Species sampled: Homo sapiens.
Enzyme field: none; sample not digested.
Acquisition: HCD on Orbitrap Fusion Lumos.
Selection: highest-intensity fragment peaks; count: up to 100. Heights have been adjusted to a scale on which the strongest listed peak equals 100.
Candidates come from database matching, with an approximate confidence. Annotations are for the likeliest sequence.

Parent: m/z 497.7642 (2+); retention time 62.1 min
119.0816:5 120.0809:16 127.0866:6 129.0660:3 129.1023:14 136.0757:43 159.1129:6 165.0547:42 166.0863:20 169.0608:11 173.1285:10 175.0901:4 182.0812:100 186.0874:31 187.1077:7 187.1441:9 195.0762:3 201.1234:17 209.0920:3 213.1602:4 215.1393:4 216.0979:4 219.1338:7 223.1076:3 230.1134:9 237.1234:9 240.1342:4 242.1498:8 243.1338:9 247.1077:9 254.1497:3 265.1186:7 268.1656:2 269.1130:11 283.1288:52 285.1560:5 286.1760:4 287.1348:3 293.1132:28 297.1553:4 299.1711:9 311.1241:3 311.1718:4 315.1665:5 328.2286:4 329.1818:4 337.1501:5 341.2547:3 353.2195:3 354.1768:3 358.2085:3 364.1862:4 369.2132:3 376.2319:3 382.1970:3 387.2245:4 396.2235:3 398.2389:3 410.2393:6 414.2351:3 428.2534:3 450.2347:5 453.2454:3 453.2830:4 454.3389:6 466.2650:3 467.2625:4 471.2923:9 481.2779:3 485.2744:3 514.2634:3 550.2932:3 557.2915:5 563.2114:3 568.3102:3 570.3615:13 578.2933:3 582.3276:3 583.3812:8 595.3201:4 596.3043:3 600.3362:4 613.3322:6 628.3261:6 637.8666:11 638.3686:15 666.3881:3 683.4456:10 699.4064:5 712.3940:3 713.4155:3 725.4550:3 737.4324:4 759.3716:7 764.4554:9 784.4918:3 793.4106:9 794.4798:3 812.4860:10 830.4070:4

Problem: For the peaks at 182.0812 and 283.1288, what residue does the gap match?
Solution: The observed gap, 101.0476, agrees with the residue mass of threonine (T), 101.0477.

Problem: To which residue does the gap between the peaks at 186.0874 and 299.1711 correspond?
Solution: The difference is 113.0837, which corresponds to leucine or isoleucine (L/I), residue mass 113.0841.

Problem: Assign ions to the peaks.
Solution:
136.08 → imm. Y
169.06 → b2-NH3
182.08 → y1
186.09 → b2
265.12 → y2-H2O
268.17 → int. SVV-H2O
283.13 → y2
286.18 → int. SVV
297.16 → int. QSV-H2O
299.17 → b3
311.17 → int. IQS-H2O
315.17 → int. QSV
329.18 → int. IQS
364.19 → y3-H2O
382.20 → y3
387.22 → int. SVVT
414.24 → int. QSVV
428.25 → int. IQSV
514.26 → b5
595.32 → b6-H2O
596.30 → b6-NH3
613.33 → b6
712.39 → b7

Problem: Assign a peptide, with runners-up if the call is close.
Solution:
1. GQIQSVVTY - confident, 99%

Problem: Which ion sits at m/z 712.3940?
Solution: You are looking at b7 at m/z 712.3940, which corresponds to the first 7 residues (GQIQSVV), charge 1+.